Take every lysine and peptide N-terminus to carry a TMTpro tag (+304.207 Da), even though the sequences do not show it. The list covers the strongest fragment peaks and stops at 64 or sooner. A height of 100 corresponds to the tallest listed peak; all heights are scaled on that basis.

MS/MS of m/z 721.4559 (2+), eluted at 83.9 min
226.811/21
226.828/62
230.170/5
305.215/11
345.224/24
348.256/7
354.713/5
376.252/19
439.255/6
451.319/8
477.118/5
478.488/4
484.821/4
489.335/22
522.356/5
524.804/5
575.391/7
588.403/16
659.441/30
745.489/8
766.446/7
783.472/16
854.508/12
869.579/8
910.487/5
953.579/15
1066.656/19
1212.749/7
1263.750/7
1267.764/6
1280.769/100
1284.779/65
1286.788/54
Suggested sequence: ALVAPLVEGLR
ID confidence: 99%
PTMs: only the fixed ones; Calculated mass: 1440.8989 Da; Precursor mass error: -1.1 ppm; Cleavages seen: 6 of 10; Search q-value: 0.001; Protein's organism: Bdellovibrio bacteriovorus; Observed mass: 1440.897 Da; Order taken from the database: P5-L6, V7-E8, G9-R11
Identified fragments: 305.22 is whole tag, 345.22 is y3, 348.26 is a1, 376.25 is b1, 439.26 is PLVE internal, 489.34 is b2, 588.40 is b3, 659.44 is b4, 766.45 is y7-NH3, 783.47 is y7, 854.51 is y8, 869.58 is b6, 953.58 is y9, 1066.66 is y10

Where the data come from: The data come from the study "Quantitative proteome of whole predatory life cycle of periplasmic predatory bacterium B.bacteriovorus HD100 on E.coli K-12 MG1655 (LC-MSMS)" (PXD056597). Organism(s): Bdellovibrio bacteriovorus HD100. Recorded for this sample: strain: HD100 and K-12 MG1655; material: cell pellet; genotype: wild type; medium: Ca/HEPES buffer. For digestion, trypsin was used. MS/MS acquired on Orbitrap Fusion Lumos.